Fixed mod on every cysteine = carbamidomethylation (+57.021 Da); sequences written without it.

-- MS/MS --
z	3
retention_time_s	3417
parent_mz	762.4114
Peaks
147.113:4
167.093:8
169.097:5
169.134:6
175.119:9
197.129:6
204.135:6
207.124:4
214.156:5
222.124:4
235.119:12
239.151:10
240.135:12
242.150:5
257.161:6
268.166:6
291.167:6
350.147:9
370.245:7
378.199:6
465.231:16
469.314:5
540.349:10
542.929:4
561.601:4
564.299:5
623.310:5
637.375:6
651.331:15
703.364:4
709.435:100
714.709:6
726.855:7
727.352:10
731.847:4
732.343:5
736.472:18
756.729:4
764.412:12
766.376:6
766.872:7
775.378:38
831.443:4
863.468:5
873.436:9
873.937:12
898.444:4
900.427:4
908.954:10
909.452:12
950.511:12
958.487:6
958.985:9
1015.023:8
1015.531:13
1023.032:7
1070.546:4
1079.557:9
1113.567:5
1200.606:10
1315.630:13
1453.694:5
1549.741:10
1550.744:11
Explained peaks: 147.113 = y_1 +K, 204.135 = y_2 +G, 291.167 = y_3 +S, 378.199 = y_4 +S, 465.231 = y_5 +S, 564.299 = y_6 +V, 651.331 = y_7 +S, 764.412 = y_8 +L, 863.468 = y_9 +V, 950.511 = y_10 +S, 1113.567 = y_11 +Y, 1200.606 = y_12 +S, 1315.630 = y_13 +D, 726.855 = y_14^2+ +H, 1549.741 = y_15 +P, 775.378 = y_15^2+, 873.436 = y_17^2+ +PV, 908.954 = y_18^2+ +A, 958.487 = y_19^2+ +V, 1015.023 = y_20^2+ +I, 257.161 = b_2 +KQ, 370.245 = b_3 +I, 469.314 = b_4 +V, 540.349 = b_5 +A, 736.472 = b_7 +PV, 766.376 = y_15-H2O^2+, 766.872 = y_15-NH3^2+, 900.427 = y_18-NH3^2+, 1070.546 = y_21-NH3^2+, 239.151 = b_2-H2O, 240.135 = b_2-NH3, 703.364 = b_13-NH3^2+, 756.729 = precursor-NH3^3+, 169.097 = int AP, 169.134 = int PV-CO, 197.129 = int PV, 207.124 = int PH-CO, 214.156 = int QI-CO, 235.119 = int PH, 242.150 = int QI, 268.166 = int VAP, 350.147 = int PHD, 727.352 = y_14^2+ isotope, 873.937 = y_17^2+ isotope, 909.452 = y_18^2+ isotope, 958.985 = y_19^2+ isotope, 1015.531 = y_20^2+ isotope, 1550.744 = y_15 isotope
Assignment: KQIVAPVPHDSYSVLSVSSSGK (0.99)
Calculated monoisotopic mass: 2284.2063 Da | Mass error: +2.6 ppm | Bond coverage: 19 of 21 | Precursor neutral mass: 2284.212 Da | Order not shown by the fragments: K1-Q2, P6-V7

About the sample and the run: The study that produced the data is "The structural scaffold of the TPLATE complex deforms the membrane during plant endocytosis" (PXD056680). Species of origin: Arabidopsis thaliana. Digestion of the proteins employed trypsin.